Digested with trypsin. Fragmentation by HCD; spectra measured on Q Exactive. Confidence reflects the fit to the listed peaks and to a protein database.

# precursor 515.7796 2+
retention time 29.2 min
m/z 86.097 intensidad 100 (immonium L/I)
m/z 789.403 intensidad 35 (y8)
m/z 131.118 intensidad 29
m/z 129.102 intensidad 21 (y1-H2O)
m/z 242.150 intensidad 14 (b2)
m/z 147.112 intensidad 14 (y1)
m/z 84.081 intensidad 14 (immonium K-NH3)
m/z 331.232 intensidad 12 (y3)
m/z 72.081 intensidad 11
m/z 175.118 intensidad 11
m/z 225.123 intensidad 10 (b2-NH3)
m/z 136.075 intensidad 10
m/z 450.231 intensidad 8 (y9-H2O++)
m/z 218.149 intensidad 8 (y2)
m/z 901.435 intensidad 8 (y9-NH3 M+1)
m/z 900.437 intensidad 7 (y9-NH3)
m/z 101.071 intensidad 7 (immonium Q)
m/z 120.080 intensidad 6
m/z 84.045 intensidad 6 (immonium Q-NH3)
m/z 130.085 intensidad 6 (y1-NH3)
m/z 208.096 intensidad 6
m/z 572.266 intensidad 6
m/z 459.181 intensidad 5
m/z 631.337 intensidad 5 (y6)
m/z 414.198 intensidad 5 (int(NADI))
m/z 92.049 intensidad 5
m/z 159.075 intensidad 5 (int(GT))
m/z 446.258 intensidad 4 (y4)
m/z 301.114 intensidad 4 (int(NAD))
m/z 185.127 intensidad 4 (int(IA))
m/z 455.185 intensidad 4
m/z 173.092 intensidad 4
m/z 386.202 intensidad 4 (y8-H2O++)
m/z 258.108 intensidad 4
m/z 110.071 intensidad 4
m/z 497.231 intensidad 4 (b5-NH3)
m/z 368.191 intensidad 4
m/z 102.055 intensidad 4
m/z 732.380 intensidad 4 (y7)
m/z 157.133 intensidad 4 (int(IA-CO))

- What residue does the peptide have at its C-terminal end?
  Lysine, written K.

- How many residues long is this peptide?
  Number of residues: 10.

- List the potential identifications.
  LQGTNADIAK
Chance of being right: 0.99

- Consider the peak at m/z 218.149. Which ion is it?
  That peak, m/z 218.149, is y2: the last 2 residues (AK), charge 1+.